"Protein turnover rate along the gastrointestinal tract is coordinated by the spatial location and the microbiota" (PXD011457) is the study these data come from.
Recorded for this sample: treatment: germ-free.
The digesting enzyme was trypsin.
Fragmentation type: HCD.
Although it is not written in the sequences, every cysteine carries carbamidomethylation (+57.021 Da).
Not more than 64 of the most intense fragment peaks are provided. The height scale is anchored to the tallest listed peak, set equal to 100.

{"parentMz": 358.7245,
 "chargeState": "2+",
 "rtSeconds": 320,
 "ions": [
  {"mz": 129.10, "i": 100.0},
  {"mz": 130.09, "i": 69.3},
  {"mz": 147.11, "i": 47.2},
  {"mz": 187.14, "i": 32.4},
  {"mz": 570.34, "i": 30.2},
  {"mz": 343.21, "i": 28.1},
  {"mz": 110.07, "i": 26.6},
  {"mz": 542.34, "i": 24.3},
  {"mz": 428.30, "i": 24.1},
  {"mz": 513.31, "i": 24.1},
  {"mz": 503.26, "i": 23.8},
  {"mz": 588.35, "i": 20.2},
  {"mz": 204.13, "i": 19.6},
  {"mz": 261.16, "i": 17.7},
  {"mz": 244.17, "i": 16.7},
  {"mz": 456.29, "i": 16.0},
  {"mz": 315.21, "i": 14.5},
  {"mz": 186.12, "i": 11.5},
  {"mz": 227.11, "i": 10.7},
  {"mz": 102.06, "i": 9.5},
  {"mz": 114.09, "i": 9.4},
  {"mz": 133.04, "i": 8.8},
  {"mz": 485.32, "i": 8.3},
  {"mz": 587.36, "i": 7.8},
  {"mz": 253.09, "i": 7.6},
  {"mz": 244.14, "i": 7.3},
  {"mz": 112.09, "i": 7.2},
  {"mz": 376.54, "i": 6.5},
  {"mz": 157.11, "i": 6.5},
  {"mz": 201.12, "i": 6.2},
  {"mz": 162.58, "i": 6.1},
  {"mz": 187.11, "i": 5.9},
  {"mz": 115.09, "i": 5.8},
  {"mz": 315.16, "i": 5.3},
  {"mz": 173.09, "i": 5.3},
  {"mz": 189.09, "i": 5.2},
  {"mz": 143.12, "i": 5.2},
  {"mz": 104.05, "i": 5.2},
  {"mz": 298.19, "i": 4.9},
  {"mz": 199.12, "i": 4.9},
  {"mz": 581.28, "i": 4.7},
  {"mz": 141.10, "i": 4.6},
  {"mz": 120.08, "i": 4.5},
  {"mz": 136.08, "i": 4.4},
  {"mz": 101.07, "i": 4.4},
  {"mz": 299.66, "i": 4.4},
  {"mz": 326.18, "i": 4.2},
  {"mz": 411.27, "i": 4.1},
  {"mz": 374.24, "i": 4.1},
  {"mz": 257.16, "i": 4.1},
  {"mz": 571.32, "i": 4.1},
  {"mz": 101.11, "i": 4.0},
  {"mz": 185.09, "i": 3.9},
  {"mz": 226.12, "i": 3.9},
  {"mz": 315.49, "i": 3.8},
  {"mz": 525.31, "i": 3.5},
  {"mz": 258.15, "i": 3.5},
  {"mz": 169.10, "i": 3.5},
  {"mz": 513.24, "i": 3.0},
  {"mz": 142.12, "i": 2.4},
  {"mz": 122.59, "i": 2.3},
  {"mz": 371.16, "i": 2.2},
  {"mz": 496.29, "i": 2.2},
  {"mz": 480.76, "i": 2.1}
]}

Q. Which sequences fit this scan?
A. {"RSVLGGK": "98%"}

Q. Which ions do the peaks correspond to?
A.
147.11 → y1
204.13 → y2
261.16 → y3
374.24 → y4
244.14 → b2
343.21 → b3
456.29 → b4
513.31 → b5
257.16 → b5++
570.34 → b6
129.10 → y1-H2O
130.09 → y1-NH3
186.12 → y2-H2O
187.11 → y2-NH3
227.11 → b2-NH3
326.18 → b3-NH3
496.29 → b5-NH3
315.21 → a3
428.30 → a4
485.32 → a5
542.34 → a6
101.11 → imm(K)
112.09 → imm(R-NH3)